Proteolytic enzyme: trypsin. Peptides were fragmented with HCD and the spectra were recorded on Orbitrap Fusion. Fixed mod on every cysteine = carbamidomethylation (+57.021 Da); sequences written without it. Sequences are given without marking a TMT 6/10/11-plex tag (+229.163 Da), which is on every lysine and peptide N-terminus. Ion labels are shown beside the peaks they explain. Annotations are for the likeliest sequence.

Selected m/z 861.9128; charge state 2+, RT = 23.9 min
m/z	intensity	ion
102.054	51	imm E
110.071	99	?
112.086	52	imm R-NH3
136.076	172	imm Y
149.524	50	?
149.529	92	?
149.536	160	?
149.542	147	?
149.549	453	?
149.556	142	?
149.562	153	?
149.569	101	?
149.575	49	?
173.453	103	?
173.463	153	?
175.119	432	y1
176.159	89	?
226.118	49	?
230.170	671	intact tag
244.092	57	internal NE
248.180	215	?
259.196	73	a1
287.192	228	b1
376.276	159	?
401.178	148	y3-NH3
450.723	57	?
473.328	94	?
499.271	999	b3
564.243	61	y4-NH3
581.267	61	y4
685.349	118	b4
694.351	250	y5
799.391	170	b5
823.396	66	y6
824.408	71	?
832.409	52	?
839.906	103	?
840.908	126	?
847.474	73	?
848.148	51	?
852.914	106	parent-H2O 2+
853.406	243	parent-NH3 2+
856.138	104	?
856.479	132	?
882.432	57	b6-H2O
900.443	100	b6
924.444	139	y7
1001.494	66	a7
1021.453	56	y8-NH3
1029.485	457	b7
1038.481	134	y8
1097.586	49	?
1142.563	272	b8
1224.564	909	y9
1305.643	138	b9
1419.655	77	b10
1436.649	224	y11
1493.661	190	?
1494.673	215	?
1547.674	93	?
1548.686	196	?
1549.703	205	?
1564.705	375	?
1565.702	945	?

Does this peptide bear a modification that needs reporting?
No, none.

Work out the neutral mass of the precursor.
1721.811 Da, found by subtracting 1.00728 from the m/z and multiplying the difference by 2.

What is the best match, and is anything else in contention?
GPDWNTELYNER (0.90)

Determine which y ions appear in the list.
y1, y4, y5, y6, y7, y8, y9 and y11.